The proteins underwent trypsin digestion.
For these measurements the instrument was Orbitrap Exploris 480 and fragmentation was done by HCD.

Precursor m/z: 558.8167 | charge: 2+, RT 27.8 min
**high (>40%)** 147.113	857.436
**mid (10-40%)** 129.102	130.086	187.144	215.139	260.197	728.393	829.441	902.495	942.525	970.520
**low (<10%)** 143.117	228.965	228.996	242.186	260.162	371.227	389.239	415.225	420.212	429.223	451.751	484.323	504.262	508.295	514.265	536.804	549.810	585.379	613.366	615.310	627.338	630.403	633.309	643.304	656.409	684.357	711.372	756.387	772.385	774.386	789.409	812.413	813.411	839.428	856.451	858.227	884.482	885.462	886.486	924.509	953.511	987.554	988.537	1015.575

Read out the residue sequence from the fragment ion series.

Taking the precursor at m/z 558.8167 with its charge of 2+, we get a neutral mass of 1115.619 Da.

Series: y; read from: C-terminus; start: water plus a proton (19.018):
y1 147.113: +128.095 = K
y2 260.197: +113.084 = L/I
y3 389.239: +129.042 = E
y4 504.262: +115.023 = D
y5 633.309: +129.047 = E
y6 789.409: +156.100 = R
y7 902.495: +113.086 = L/I
y8 1015.575: +113.080 = L/I
The whole peptide (MH+) lies 101.05 above the last y ion, matching T

b ladder from the N-terminus, baseline proton = 1.007:
b2 215.139: +214.132 = possibly L/I + T (order not shown)
b4 484.323: +269.184 = possibly L/I + R (order not shown)
b5 613.366: +129.043 = E
b6 728.393: +115.027 = D
b7 857.436: +129.043 = E
b8 970.520: +113.084 = L/I
From the final b ion to the whole peptide (MH+ minus water): 128.10 = K

The matching sequence is TLLREDELK, which has a calculated mass of 1115.619 Da. The steps do not tell L from I, so the letters chosen there are not shown by the ladders.

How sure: very strong
Assigned peaks: 129.10 y1-18; 130.09 y1-17; 147.11 y1; 187.14 a2; 215.14 b2; 242.19 y2-18; 260.20 y2; 371.23 y3-18; 389.24 y3; 420.21 b7-18^2+; 429.22 b7^2+; 451.75 y7^2+; 484.32 b4; 504.26 y4; 508.30 y8^2+; 514.27 int LRED; 549.81 prec-18^2+; 613.37 b5; 633.31 y5; 711.37 b6-17; 728.39 b6; 772.39 y6-17; 789.41 y6; 829.44 a7; 839.43 b7-18; 857.44 b7; 884.48 y7-18; 885.46 y7-17; 902.50 y7; 942.53 a8; 970.52 b8; 1015.58 y8